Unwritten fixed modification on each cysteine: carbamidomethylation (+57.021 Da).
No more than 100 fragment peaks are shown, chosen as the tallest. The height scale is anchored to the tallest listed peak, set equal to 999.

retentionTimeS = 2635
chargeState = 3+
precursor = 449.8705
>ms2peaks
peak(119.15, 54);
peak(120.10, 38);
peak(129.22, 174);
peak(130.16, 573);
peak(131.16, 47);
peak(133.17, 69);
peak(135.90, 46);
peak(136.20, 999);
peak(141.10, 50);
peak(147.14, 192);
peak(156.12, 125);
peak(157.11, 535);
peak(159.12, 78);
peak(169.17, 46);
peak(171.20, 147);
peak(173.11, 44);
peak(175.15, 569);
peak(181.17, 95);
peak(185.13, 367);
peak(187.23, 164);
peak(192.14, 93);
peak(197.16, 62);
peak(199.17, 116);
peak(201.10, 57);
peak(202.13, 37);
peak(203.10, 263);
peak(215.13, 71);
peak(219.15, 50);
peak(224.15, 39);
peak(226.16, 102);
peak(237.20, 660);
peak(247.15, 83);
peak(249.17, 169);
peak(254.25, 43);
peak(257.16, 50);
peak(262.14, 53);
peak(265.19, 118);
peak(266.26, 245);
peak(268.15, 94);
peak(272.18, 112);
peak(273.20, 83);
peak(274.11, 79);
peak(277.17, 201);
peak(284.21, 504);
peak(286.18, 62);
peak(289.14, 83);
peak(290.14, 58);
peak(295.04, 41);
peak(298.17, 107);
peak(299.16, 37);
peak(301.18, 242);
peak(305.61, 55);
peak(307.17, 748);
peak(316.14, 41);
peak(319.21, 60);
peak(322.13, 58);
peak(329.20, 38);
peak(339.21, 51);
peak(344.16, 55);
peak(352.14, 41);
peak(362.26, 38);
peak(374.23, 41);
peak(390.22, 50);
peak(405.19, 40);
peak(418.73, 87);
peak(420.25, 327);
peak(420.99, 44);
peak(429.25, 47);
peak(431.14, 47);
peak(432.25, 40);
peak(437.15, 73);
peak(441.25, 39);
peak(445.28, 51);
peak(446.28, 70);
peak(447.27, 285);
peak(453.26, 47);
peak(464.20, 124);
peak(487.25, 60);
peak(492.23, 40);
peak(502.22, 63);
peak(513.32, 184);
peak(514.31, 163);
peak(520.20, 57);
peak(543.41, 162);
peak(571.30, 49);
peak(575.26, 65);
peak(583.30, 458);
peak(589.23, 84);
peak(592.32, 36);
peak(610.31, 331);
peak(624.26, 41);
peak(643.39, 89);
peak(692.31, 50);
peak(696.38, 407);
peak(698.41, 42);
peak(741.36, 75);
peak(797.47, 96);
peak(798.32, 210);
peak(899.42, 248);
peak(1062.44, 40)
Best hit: SPTYTGMYYHK 0.99
Modified residues: none; Chemical formula: C62H86N14O18S; Calculated mass: 1346.5965 Da; Error: -5.1 ppm; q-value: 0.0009; Taxon: Prymnesium parvum; Observed mass: 1346.590 Da; Order not shown by the fragments: S1-P2
Fragment annotation: 147.14 is y1 +K, 284.21 is y2 +H, 447.27 is y3 +Y, 610.31 is y4 +Y, 741.36 is y5 +M, 798.32 is y6 +G, 899.42 is y7 +T, 1062.44 is y8 +Y, 185.13 is b2 +SP, 286.18 is b3 +T, 130.16 is y1-NH3, 429.25 is y3-H2O, 268.15 is b3-H2O, 157.11 is a2, 136.20 is imm Y

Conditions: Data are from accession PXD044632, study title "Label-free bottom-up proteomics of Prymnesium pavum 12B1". In terms of species, the sample is from Prymnesium parvum. Conditions of this sample: strain: 12B1; material: lyophilized cell pellet; extract: tryptic peptides (urea/SDS lysate). Digestion protease: trypsin. Instrument used: Orbitrap Fusion. Fragmentation used: HCD. Fragments were measured at unit resolution, so match them within 0.5 m/z.